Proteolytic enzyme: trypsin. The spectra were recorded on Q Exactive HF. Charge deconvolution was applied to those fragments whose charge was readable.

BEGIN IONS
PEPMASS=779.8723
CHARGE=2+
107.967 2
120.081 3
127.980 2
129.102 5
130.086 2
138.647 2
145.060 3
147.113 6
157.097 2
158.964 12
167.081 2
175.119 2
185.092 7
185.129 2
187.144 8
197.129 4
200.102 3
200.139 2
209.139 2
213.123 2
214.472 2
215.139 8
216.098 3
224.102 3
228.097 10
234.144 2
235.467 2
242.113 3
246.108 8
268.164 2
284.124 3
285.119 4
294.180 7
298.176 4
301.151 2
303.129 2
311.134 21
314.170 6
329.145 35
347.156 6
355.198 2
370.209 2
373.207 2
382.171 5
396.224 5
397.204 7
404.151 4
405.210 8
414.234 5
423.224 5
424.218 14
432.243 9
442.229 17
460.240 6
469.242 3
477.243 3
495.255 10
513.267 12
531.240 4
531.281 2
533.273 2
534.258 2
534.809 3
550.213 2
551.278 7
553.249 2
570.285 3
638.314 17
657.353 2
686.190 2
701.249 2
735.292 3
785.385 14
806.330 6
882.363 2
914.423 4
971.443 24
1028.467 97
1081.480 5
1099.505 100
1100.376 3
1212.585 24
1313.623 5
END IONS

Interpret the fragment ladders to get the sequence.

Converting the precursor at m/z 779.8723 (2+) to neutral mass gives 1557.730 Da.

y ladder, starting at 19.018 for water plus a proton, read from the C-terminus:
y1 147.113: +128.095 = K
y2 294.180: +147.067 = F
y3 423.224: +129.044 = E
y4 551.278: +128.054 = Q
y5 638.314: +87.036 = S
y6 785.385: +147.071 = F
y7 914.423: +129.038 = E
y8 971.443: +57.020 = G
y9 1028.467: +57.024 = G
y10 1099.505: +71.038 = A
y11 1212.585: +113.080 = L/I
From the last y ion to the intact peptide (MH+): 346.15 = an unread stretch

The b ladder begins at 1.007 (a proton) and is read from the N-terminus:
b2 145.060: +144.053 = a gap that fits G + S (order open)
b3 246.108: +101.048 = T
b4 347.156: +101.048 = T
b5 460.240: +113.084 = L/I
b6 531.281: +71.041 = A

Partial sequence: <144.053>TTLAGGEFSQEFK. Each L may be isoleucine.

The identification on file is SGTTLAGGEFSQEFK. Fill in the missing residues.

- SG: calculated 144.053, observed 144.053
Calculated mass 1557.731 Da; observed 1557.730 Da.

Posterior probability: 99%
Ion assignments:
- 120.081: F immonium
- 129.102: y1-H2O
- 130.086: y1-NH3
- 145.060: b2
- 147.113: y1
- 185.129: internal LA
- 187.144: internal TL-CO
- 197.129: internal TL-H2O
- 215.139: internal TL
- 216.098: internal SQ
- 228.097: b3-H2O
- 246.108: b3
- 294.180: y2
- 329.145: b4-H2O
- 347.156: b4
- 373.207: internal GTTL
- 405.210: y3-H2O
- 423.224: y3
- 432.243: a5
- 442.229: b5-H2O
- 460.240: b5
- 513.267: b6-H2O
- 531.281: b6
- 533.273: y4-H2O
- 534.258: y4-NH3
- 551.278: y4
- 570.285: b7-H2O
- 638.314: y5
- 785.385: y6
- 914.423: y7
- 971.443: y8
- 1028.467: y9
- 1099.505: y10
- 1212.585: y11